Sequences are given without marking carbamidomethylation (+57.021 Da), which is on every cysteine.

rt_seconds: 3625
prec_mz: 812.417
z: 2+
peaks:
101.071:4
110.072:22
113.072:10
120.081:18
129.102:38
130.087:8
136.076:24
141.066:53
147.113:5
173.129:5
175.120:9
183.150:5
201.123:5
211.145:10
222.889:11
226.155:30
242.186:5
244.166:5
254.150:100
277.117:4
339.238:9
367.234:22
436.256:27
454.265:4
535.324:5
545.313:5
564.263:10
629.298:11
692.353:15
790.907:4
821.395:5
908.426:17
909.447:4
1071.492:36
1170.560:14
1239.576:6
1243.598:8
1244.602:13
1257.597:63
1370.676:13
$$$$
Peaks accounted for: y1 +K at 147.113, y6 at 564.263, y7 +K at 692.353, y8 +E at 821.395, y9 +S at 908.426, y10 +Y at 1071.492, y11 +V at 1170.560, y12 +S at 1257.597, y12^2+ at 629.298, y13 +I at 1370.676, b1 +(+43.01)-P at 141.066, b2 +L at 254.150, b3 +I at 367.234, b4 +S at 454.265, y1-H2O at 129.102, y1-NH3 at 130.087, y12-H2O at 1239.576, b4-H2O at 436.256, b5-H2O at 535.324, a1 at 113.072, a2 at 226.155, a3 at 339.238, int(IS-CO) at 173.129, int(IS) at 201.123, imm(Y) at 136.076
Rank 1: (+43.01)-PLISVYSEKGESSGK, probability 99%
PTMs: carbamylation on the N-terminus
Chemical formula: C70H114N18O26
Theoretical neutral mass: 1622.8152 Da
Bonds covered: 10 of 14
Order not shown by the fragments: G10-G14

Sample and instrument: Sample: Homo sapiens. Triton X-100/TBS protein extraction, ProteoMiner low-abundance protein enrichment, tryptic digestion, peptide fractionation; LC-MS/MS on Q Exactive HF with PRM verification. Recorded for this sample: material: liver tissue; method: LC-MS/MS, Q Exactive HF. Protease: trypsin. Frag. method: HCD.